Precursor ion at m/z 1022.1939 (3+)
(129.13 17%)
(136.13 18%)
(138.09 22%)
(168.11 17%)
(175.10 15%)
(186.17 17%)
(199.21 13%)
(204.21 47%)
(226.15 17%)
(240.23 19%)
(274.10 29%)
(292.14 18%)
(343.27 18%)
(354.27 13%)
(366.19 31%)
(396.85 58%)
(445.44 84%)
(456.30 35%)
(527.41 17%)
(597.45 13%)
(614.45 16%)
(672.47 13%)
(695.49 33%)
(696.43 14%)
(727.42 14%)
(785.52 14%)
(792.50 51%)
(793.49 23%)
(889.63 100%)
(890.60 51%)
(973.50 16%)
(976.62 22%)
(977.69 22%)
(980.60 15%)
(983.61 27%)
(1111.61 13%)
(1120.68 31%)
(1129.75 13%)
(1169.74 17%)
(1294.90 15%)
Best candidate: no confident match
Observed mass: 3063.560 Da

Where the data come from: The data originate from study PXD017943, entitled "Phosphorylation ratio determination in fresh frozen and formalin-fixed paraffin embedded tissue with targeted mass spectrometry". The sample was taken from Homo sapiens. Analysis was carried out on Orbitrap Fusion Lumos. Fragment m/z values are accurate only to about 0.5.